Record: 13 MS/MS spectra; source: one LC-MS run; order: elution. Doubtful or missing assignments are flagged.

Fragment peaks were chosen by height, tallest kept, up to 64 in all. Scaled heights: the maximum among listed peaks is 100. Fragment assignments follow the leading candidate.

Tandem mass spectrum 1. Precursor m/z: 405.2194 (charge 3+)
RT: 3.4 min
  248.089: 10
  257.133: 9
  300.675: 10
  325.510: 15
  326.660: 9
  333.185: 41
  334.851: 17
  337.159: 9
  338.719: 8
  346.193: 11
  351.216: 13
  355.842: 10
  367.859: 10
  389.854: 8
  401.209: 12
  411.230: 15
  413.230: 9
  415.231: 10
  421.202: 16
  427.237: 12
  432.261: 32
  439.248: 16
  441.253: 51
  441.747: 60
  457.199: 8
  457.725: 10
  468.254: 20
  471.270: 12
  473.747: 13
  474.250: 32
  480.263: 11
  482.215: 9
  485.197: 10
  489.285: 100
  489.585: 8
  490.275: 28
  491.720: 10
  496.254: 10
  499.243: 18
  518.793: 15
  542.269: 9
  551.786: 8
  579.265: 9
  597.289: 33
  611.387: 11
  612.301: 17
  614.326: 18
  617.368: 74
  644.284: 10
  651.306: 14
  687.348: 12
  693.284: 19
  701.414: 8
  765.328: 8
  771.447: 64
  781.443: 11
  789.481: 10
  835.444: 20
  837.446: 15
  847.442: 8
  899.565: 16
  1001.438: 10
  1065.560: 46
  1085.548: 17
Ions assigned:
ion	m/z
y(3) +GTR	333.185
y(4) +V	432.261
y(5) +G	489.285
y(6) +K	617.368
y(8) +AM[Oxidation]	835.444
b(5)	597.289
y(4)-NH3	415.231
y(5)-H2O	471.270
y(6)-NH3++	300.675
y(8)-CH4SO	771.447
y(9)-NH3++	473.747
y(10)-NH3++	542.269
b(5)-H2O	579.265
a(3)	351.216
Leading candidate: LHQAM[Oxidation]KGVGTR
Assignment confidence: secure, 99%
Molecular formula: C50H88N18O15S | Theoretical neutral mass: 1212.6397 Da | Cleavages seen: 5 of 10 | Protein's organism: Homo sapiens | Residues whose order the peaks leave open: L1-Q3, A4-M5, G9-R11

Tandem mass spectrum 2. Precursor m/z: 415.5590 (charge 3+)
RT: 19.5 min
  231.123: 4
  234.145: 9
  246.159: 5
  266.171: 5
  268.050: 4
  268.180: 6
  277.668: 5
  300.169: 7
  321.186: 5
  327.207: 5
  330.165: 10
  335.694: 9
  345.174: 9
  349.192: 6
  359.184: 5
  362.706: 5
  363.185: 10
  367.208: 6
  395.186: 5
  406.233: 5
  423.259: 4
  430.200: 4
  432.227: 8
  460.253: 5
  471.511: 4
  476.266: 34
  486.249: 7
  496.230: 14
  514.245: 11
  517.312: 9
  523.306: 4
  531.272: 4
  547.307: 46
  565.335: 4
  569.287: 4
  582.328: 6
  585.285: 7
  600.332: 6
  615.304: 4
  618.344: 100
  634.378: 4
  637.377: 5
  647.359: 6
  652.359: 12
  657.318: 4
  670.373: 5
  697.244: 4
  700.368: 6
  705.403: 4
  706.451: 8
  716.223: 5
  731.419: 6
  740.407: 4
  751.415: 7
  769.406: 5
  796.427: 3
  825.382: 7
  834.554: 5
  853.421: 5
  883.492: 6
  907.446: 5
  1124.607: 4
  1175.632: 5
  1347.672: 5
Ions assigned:
ion	m/z
y(2) +SK	234.145
y(3) +E	363.185
y(4) +L	476.266
y(5) +A	547.307
y(6) +A	618.344
y(7) +I	731.419
b(4)	514.245
b(7) +IAA	769.406
y(3)-H2O	345.174
y(6)-H2O	600.332
b(3)-H2O	395.186
b(4)-H2O	496.230
b(7)-CH4SO	705.403
a(4)	486.249
LES internal	330.165
Leading candidate: HKM[Oxidation]TIAALESK
Assignment confidence: secure, 99%
Molecular formula: C53H93N15O17S | Theoretical neutral mass: 1243.6595 Da | Cleavages seen: 6 of 10 | Protein's organism: Homo sapiens | Residues whose order the peaks leave open: H1-T4, S10-K11

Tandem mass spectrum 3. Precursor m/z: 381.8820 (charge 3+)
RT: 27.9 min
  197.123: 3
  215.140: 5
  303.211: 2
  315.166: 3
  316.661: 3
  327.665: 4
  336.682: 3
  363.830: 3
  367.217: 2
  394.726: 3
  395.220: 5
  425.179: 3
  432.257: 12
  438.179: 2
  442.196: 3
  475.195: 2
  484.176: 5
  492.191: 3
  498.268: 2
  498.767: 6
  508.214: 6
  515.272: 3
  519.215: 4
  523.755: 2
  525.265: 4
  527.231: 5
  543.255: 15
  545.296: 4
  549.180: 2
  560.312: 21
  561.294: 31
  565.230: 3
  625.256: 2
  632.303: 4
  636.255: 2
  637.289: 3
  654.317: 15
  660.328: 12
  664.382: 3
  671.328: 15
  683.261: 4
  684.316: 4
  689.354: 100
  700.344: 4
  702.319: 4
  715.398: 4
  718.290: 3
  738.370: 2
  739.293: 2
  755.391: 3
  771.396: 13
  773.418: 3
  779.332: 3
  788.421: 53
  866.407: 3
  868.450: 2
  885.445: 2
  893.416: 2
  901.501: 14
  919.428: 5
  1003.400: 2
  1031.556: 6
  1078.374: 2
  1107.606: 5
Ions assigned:
ion	m/z
y(2) +RK	303.211
y(3) +E	432.257
y(4) +Q	560.312
y(5) +E	689.354
y(6) +V	788.421
y(7) +L	901.501
y(6)-NH3	771.396
a(2)	215.140
Leading candidate: LELVEQERK
Assignment confidence: secure, 99%
Molecular formula: C49H86N14O17 | Theoretical neutral mass: 1142.6295 Da | Cleavages seen: 6 of 8 | Protein's organism: Homo sapiens | Residues whose order the peaks leave open: L1-E2, R8-K9

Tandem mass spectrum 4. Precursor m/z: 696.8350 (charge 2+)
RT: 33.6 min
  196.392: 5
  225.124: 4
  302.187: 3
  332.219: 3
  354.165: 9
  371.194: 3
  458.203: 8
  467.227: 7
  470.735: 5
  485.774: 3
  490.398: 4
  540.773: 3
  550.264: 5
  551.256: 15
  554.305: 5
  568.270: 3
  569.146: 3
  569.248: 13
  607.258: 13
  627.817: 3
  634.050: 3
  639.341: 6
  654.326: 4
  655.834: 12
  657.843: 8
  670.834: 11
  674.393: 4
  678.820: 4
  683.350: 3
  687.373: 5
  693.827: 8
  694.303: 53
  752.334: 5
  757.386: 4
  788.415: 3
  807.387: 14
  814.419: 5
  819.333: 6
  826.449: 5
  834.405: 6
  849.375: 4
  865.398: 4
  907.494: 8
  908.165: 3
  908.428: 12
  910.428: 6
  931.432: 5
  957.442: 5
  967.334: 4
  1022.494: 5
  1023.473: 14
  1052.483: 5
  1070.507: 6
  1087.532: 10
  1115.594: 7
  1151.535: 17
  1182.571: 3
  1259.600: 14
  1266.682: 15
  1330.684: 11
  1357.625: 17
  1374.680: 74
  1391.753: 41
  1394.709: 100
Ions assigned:
ion	m/z
y(6)	694.303
y(7) +I	807.387
y(8) +T	908.428
y(9) +N	1022.494
y(10) +E	1151.535
b(3) +QLE	371.194
y(10)-CH4SO	1087.532
b(2)-NH3	225.124
b(3)-NH3	354.165
b(4)-H2O	467.227
b(5)-H2O	568.270
b(5)-NH3	569.248
Leading candidate: QLENTISEM[Oxidation]SPK
Assignment confidence: probable, 90%
Molecular formula: C57H97N15O23S | Theoretical neutral mass: 1391.6602 Da | Cleavages seen: 5 of 11 | Protein's organism: Homo sapiens | Residues whose order the peaks leave open: Q1-L2, S7-K12

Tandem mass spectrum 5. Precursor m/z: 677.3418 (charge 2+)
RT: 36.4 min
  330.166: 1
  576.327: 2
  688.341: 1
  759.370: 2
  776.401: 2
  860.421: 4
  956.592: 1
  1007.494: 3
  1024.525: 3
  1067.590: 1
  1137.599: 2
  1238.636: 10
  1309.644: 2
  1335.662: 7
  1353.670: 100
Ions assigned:
ion	m/z
y(5)	576.327
y(7) +AE	776.401
y(9) +FT	1024.525
y(10) +L	1137.599
y(11) +T	1238.636
b(3) +DTL	330.166
y(6)-NH3	688.341
y(7)-NH3	759.370
y(8)-NH3	860.421
y(9)-NH3	1007.494
precursor	1353.670
Leading candidate: DTLFTAESGTRR
Assignment confidence: probable, 90%
Molecular formula: C56H92N18O21 | Theoretical neutral mass: 1352.6684 Da | Cleavages seen: 5 of 11 | Protein's organism: Homo sapiens | Residues whose order the peaks leave open: F4-T5, A6-E7, S8-R12

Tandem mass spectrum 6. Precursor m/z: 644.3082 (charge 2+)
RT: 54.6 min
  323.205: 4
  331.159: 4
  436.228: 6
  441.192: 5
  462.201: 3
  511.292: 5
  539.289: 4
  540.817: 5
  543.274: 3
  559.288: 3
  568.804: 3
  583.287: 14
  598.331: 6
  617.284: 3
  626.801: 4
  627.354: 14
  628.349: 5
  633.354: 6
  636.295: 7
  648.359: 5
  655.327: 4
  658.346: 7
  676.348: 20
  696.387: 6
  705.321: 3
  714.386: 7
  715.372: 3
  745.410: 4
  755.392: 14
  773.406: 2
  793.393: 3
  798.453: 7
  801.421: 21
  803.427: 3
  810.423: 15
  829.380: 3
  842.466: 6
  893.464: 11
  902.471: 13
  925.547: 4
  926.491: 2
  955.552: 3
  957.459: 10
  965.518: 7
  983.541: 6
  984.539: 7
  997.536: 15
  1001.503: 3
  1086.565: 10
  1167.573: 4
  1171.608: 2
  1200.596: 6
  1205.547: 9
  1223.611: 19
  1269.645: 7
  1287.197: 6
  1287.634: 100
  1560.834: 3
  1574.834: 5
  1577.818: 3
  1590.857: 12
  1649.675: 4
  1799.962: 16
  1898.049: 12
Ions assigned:
ion	m/z
y(4)	436.228
y(6) +IF	696.387
y(7) +N	810.423
y(8) +M[Oxidation]	957.459
y(9)++ +K	543.274
y(10) +D	1200.596
b(3) +SDK	331.159
b(6) +M[Oxidation]NI	705.321
y(7)-NH3	793.393
y(8)-CH4SO	893.464
Leading candidate: SDKM[Oxidation]NIFGGFR
Assignment confidence: probable, 90%
Molecular formula: C56H86N16O17S | Theoretical neutral mass: 1286.6078 Da | Cleavages seen: 7 of 10 | Protein's organism: Homo sapiens | Residues whose order the peaks leave open: G8-R11

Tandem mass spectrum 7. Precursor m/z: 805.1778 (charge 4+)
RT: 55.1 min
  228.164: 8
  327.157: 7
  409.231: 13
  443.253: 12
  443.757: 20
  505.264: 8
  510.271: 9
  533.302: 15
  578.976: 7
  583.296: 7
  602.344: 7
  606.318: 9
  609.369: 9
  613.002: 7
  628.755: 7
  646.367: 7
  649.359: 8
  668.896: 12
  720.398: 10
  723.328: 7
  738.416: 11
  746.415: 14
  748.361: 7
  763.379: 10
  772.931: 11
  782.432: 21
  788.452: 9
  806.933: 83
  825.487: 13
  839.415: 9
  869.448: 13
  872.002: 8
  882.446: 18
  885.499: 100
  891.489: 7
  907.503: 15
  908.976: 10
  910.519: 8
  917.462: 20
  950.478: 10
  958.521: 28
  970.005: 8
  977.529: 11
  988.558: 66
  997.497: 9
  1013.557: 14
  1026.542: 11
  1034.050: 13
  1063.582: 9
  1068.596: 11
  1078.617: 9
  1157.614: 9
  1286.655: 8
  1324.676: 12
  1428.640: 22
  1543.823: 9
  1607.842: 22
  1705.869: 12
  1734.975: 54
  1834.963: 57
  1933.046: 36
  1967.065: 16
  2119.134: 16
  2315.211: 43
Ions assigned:
ion	m/z
y(5)	533.302
y(6) +L	646.367
y(8) +AA	788.452
y(9) +P	885.499
y(9)++	443.253
y(11) +GA	1013.557
y(13) +GS	1157.614
y(17)++	806.933
y(21)++	1034.050
b(8)	738.416
b(11) +PAA	977.529
b(18)+++	578.976
b(20) +VV	1933.046
b(28)++	1286.655
b(31)+++ +LST	958.521
b(7)-H2O	649.359
b(8)-H2O	720.398
b(9)-H2O++	409.231
b(19)-NH3++	908.976
b(25)-H2O	2315.211
Leading candidate: EVVKGPGAPAASSPTQKEVVQGSGAPAALSTTPK
Assignment confidence: probable, 90%
Molecular formula: C139H233N39O48 | Theoretical neutral mass: 3216.6990 Da | Cleavages seen: 13 of 33 | Protein's organism: Homo sapiens | Residues whose order the peaks leave open: E1-A8, P9-A11, P14-K17, G22-S23, G24-A25, S30-T31, T32-K34

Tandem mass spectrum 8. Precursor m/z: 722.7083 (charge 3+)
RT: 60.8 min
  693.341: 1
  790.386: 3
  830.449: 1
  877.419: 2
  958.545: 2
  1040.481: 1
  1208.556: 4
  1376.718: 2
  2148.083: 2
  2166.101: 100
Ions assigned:
ion	m/z
y(6)	693.341
y(7) +P	790.386
y(8) +S	877.419
y(9) +Y	1040.481
y(11) +PA	1208.556
b(8)	830.449
b(9) +K	958.545
b(13)	1376.718
precursor	2166.101
Leading candidate: TSGFRPIAKPAYSPASWSSR
Assignment confidence: probable, 90%
Molecular formula: C98H148N28O28 | Theoretical neutral mass: 2165.1018 Da | Cleavages seen: 6 of 19 | Protein's organism: Homo sapiens | Residues whose order the peaks leave open: T1-A8, P10-A11, A15-R20

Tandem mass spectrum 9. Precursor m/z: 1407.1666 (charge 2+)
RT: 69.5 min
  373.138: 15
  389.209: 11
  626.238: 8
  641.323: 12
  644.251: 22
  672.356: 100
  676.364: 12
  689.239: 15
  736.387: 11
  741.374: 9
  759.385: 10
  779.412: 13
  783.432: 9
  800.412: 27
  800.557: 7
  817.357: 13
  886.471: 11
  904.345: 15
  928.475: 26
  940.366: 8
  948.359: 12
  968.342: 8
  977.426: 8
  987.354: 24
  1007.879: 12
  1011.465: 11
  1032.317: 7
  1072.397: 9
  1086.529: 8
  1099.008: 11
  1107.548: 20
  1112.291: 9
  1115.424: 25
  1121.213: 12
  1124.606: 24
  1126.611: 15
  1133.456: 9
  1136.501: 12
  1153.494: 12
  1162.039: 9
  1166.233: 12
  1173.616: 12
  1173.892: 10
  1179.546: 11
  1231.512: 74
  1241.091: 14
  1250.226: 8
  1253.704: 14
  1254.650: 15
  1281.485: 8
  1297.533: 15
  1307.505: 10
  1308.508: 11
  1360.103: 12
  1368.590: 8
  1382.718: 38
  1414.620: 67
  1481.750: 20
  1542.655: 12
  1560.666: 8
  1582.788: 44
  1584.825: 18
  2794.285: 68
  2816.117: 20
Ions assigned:
ion	m/z
y(3) +VDR	389.209
y(6) +PSV	672.356
y(7) +Q	800.412
y(8) +Q	928.475
y(10) +PV	1124.606
y(12) +EE	1382.718
y(13) +V	1481.750
y(13)++	741.374
y(14) +T	1582.788
b(4)	373.138
b(7) +AEA	644.251
b(13)	1231.512
b(16) +TVE	1560.666
y(24)-NH3++	1241.091
b(7)-H2O	626.238
b(12)-NH3	1115.424
b(15)-NH3	1414.620
b(16)-H2O	1542.655
Leading candidate: [Acetyl]-SADGAEADGSTQVTVEEPVQQPSVVDR
Assignment confidence: probable, 90%
Molecular formula: C115H185N33O49 | Theoretical neutral mass: 2812.2999 Da | Cleavages seen: 11 of 26 | Protein's organism: Homo sapiens | Residues whose order the peaks leave open: S1-G4, A5-A7, D8-V13, P18-V19, P22-V24, V25-R27

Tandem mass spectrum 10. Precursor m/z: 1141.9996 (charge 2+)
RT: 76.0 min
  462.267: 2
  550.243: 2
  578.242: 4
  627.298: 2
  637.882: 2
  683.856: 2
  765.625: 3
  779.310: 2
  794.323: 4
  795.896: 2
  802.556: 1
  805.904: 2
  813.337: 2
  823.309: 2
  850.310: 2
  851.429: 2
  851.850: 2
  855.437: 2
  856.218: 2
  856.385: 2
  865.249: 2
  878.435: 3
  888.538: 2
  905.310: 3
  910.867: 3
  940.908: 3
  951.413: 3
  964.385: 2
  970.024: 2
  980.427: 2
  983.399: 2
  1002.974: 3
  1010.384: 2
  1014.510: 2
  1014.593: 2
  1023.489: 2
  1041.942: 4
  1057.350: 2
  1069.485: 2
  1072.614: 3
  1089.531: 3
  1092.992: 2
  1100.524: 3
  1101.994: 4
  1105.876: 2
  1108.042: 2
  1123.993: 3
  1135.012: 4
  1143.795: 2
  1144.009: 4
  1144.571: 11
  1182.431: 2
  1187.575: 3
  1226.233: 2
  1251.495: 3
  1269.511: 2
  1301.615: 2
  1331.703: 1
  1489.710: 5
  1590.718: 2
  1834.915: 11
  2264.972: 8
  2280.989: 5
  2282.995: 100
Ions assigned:
ion	m/z
y(4)	462.267
y(7) +M[Oxidation]EL	851.429
y(8) +Y	1014.510
y(11) +DTA	1301.615
y(13) +ST	1489.710
y(14) +T	1590.718
y(18)++	1041.942
b(5)	578.242
b(7) +DT	794.323
b(12)	1269.511
b(9)-H2O	964.385
b(12)-H2O	1251.495
precursor	2282.995
Leading candidate: VTM[Oxidation]TEDTSTDTAYM[Oxidation]ELSSLR
Assignment confidence: probable, 90%
Molecular formula: C92H151N23O40S2 | Theoretical neutral mass: 2281.9930 Da | Cleavages seen: 8 of 19 | Protein's organism: Homo sapiens | Residues whose order the peaks leave open: V1-T2, M3-E5, S8-T9, D10-A12, M14-L16, S17-R20

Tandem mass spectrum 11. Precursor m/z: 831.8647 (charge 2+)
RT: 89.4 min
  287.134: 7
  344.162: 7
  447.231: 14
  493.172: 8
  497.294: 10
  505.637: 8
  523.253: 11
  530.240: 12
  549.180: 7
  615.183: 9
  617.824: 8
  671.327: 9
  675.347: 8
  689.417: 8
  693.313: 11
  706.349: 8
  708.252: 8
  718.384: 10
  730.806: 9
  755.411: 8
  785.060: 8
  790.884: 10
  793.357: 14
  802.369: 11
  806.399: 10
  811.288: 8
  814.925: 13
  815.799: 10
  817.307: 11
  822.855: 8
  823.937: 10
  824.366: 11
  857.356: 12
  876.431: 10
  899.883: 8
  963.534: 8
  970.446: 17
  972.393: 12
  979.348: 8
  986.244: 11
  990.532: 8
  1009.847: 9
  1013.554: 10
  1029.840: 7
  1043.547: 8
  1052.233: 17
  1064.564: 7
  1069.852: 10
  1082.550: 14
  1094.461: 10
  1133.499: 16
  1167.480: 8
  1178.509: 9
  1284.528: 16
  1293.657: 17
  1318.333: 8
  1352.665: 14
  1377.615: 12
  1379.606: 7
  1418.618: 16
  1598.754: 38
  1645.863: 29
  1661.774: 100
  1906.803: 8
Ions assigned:
ion	m/z
y(7)	857.356
y(8) +I	970.446
y(9) +Y	1133.499
y(11) +VW	1418.618
b(3) +M[Oxidation]PV	344.162
b(4) +W	530.240
b(5) +Y	693.313
b(6) +I	806.399
y(7)-CH4SO	793.357
precursor-H2O++	822.855
Leading candidate: M[Oxidation]PVWYIM[Oxidation]DEFGSR
Assignment confidence: probable, 90%
Molecular formula: C75H107N17O22S2 | Theoretical neutral mass: 1661.7218 Da | Cleavages seen: 5 of 12 | Protein's organism: Homo sapiens | Residues whose order the peaks leave open: M1-P2, M7-R13

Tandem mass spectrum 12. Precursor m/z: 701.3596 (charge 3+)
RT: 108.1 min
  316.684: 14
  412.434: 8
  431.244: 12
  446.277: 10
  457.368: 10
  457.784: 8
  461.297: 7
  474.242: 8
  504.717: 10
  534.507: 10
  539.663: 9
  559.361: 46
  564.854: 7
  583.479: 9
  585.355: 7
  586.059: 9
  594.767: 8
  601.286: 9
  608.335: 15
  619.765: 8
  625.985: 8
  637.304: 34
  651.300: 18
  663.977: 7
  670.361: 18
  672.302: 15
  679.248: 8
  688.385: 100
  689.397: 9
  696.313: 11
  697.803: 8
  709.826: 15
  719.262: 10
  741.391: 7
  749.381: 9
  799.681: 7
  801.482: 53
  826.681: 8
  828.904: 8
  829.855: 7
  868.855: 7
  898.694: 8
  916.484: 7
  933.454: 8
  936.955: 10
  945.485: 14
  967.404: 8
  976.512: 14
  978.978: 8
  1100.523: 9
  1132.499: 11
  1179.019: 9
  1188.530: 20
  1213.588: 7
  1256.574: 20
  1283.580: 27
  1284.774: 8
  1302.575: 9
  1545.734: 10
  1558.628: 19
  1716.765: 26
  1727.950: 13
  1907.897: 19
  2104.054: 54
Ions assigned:
ion	m/z
y(7)	801.482
y(8)++ +I	457.784
b(10)	1188.530
b(10)++	594.767
b(11)++ +I	651.300
b(14)++ +KVQ	828.904
b(11)-H2O	1283.580
Leading candidate: EMEVEESPEKIKVQTTPK
Assignment confidence: uncertain, 60%

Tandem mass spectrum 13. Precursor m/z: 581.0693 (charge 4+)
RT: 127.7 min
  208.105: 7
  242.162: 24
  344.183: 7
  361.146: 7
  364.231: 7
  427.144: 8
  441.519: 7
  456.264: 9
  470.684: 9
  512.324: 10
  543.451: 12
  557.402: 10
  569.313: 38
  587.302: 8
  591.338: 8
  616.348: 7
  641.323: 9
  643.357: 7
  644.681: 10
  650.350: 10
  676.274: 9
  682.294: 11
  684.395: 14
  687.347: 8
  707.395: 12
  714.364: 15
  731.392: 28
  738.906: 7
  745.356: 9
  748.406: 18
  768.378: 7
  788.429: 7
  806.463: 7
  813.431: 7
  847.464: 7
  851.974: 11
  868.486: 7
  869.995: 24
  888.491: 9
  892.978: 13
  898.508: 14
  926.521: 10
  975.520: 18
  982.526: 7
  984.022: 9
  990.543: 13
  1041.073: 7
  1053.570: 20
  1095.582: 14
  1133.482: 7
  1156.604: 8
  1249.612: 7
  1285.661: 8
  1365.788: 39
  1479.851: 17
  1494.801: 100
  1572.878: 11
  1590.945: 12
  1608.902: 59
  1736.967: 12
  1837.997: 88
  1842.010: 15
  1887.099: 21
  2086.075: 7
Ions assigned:
ion	m/z
y(4)	569.313
y(8)	1053.570
y(9)++ +K	591.338
y(11) +AL	1365.788
y(12) +E	1494.801
y(14) +EI	1736.967
y(15) +T	1837.997
y(16)++ +E	984.022
b(6)	714.364
y(12)-H2O++	738.906
y(16)-NH3++	975.520
y(18)-H2O++	1095.582
b(15)-NH3++	868.486
LET internal	344.183
Leading candidate: LQLETEIEALKEELLFM[Oxidation]KK
Assignment confidence: secure, 99%
Molecular formula: C105H177N23O33S | Theoretical neutral mass: 2320.2600 Da | Cleavages seen: 9 of 18 | Protein's organism: Homo sapiens | Residues whose order the peaks leave open: L1-L3, A9-L10, E12-L15, F16-K19

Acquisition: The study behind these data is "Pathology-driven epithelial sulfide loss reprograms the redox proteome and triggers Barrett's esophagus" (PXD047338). The sample analysed here came from Homo sapiens. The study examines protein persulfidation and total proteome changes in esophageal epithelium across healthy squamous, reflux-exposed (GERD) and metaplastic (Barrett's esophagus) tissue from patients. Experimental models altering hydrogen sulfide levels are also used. Sample conditions: material: esophageal biopsy. The enzyme used for digestion was trypsin. Instrument for these spectra: timsTOF Pro 2.